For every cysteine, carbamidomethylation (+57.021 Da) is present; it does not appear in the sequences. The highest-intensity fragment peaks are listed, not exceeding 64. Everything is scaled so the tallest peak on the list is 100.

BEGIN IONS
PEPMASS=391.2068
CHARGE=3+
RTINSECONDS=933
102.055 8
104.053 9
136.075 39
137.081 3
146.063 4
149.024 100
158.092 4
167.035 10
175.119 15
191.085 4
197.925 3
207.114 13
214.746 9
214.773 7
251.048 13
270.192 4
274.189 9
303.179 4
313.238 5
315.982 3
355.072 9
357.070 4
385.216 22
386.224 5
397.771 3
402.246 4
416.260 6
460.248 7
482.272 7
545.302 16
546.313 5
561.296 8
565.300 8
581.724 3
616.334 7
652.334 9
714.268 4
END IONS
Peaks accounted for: {"y1": 175.119, "y2": 274.189, "y4": 460.248, "y5": 561.296, "b2": 270.192, "b3": 385.216, "b4": 482.272, "y1-NH3": 158.092, "immonium E": 102.055}
Candidate: RIDPETGEVR - high, 99%
Chemical formula: C48H82N16O18
Calculated mass: 1170.5993 Da
Precursor error: -0.6 ppm
Bond coverage: 7 of 9
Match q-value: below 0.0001
Order taken from the database: R1-I2, G7-E8

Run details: Material from Mycobacterium tuberculosis was analysed. Sample details: material: cells; medium: Middlebrook 7H9 with OADC; extract: whole-cell lysate, in-gel trypsin digest. The peptides result from digestion with trypsin. Measurements were performed with Q Exactive as the instrument.